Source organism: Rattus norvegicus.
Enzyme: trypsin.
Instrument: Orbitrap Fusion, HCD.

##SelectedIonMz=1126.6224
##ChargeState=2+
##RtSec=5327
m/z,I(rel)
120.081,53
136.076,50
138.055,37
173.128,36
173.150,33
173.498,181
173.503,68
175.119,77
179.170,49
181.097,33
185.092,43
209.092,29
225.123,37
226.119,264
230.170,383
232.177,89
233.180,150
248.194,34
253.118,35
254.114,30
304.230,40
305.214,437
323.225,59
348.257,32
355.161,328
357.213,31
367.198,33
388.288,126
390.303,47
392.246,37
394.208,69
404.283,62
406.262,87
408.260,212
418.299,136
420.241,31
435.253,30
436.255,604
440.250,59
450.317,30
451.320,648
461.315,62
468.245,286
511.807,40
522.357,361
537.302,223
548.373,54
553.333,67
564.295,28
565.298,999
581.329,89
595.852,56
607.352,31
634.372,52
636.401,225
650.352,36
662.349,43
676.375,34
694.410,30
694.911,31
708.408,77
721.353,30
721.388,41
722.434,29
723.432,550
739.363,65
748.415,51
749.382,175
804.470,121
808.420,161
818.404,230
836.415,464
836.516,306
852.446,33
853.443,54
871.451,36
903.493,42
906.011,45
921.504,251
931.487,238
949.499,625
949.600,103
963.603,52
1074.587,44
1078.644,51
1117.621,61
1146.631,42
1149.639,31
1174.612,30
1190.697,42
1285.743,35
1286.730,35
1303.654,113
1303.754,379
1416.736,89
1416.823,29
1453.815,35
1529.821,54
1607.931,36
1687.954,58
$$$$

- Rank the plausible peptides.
  [TMTpro]-MEPSSLPQEIISNAK[TMTpro] (99%)

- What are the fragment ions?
  451.320 (y1 +K[TMTpro]) | 522.357 (y2 +A) | 636.401 (y3 +N) | 723.432 (y4 +S) | 836.516 (y5 +I) | 949.600 (y6 +I) | 1078.644 (y7 +E) | 1303.754 (y9 +PQ) | 1687.954 (y13) | 436.255 (b1 +[TMTpro]-M) | 565.298 (b2 +E) | 662.349 (b3 +P) | 749.382 (b4 +S) | 836.415 (b5 +S) | 949.499 (b6 +L) | 1174.612 (b8 +PQ) | 1303.654 (b9 +E) | 1416.736 (b10 +I) | 1529.821 (b11 +I) | 1285.743 (y9-H2O) | 1286.730 (y9-NH3) | 818.404 (b5-H2O) | 931.487 (b6-H2O) | 408.260 (a1) | 537.302 (a2) | 721.388 (a4) | 808.420 (a5) | 921.504 (a6) | 1117.621 (precursor-H2O^2) | 185.092 (int PS) | 226.119 (int PQ) | 355.161 (int PQE) | 468.245 (int LPQE) | 581.329 (int PQEII) | 305.214 (tag ion)

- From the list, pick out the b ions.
  b1, b2, b3, b4, b5, b6, b8, b9, b10 and b11.

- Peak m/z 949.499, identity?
  The signal at m/z 949.499 is annotated b6: the first 6 residues (MEPSSL), charge 1+.

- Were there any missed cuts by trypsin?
  None.